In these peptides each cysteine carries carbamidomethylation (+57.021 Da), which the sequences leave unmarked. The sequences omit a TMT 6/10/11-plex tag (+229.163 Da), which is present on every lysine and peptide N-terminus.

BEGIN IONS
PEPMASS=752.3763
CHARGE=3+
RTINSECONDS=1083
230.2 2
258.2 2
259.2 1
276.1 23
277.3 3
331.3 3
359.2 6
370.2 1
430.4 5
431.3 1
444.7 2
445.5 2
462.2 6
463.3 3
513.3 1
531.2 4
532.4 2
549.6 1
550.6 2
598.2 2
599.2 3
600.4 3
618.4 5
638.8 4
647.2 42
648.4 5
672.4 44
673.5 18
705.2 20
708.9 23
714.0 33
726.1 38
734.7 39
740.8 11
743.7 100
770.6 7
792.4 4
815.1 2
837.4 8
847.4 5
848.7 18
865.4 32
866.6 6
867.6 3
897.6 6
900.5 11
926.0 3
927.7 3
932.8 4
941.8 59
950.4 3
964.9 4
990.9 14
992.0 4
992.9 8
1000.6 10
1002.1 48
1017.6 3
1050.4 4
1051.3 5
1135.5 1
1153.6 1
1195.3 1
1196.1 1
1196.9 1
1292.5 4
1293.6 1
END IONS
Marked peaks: y2 276.1; a1 331.3; b1 359.2; y4 462.2; b3 531.2; b4 618.4; y9++ 647.2; y6 672.4; y6 iso1 673.5; b5 705.2; b9++ 708.9; b10-H3PO4++ 743.7; y12-H3PO4++ 770.6; a6 837.4; b6-H2O 847.4; b12-H3PO4++ 848.7; b6 865.4; b12++ 897.6; y15-H3PO4++ 900.5; b13++ 926.0; b14-H3PO4++ 941.8; b14++ 990.9; y9 1293.6
Interpretation: EATSSCPPKS[+79.9663]PLGETR (prob. 99%)
Modifications: phosphorylation on S10; Molecular formula: C86[13C]8H158N23[15N]2O34PS; Calculated mass: 2254.1070 Da; Error: +0.0 ppm; Precursor neutral mass: 2254.107 Da

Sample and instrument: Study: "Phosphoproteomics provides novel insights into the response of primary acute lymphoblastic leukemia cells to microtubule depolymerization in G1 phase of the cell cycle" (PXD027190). Organism: Homo sapiens. Conditions of this sample: strain: ALL-5 primary acute lymphoblastic leukemia cells; material: cells (G1 phase, elutriated); health: acute lymphoblastic leukemia; medium: Iscove's Modified Dulbecco's Medium with supplements; extract: phosphopeptide enriched (TiO2 and Fe-NTA). The protease used was trypsin. Instrument | Orbitrap Fusion Lumos. Fragment m/z values are accurate only to about 0.5.